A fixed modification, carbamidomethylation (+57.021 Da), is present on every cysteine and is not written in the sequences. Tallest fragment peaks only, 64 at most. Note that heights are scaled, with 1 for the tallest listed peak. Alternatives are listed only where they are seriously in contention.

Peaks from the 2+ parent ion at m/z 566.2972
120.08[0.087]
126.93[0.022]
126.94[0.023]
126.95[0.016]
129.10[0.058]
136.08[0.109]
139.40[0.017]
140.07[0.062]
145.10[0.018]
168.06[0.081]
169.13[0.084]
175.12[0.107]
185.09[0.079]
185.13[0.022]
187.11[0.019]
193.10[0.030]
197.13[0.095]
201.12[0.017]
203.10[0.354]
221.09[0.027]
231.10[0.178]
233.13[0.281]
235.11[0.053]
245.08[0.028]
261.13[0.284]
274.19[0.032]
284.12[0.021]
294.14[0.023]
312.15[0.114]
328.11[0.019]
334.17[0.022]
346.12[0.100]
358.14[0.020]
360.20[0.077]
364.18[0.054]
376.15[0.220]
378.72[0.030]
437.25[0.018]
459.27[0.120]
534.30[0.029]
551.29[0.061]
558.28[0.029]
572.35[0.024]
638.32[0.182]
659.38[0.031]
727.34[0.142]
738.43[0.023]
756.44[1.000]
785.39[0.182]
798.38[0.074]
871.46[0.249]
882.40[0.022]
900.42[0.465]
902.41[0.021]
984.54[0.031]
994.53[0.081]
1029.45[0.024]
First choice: M(ox)LDPSIVGQR - almost certain, 99%
Modifications: oxidation on M1
Theoretical neutral mass: 1130.5754 Da
Observed mass: 1130.580 Da
Ion assignments: 175.12 y1, 360.20 y3, 459.27 y4, 572.35 y5, 659.38 y6, 756.44 y7, 378.72 y7++, 871.46 y8, 984.54 y9, 261.13 b2, 376.15 b3, 738.43 y7-H2O, 197.13 b2-CH4SO, 312.15 b3-CH4SO, 358.14 b3-H2O, 233.13 a2, 534.30 prec-CH4SO++, 185.09 int(PS), 201.12 int(SI)

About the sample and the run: Digested with trypsin. Fragmentation by HCD.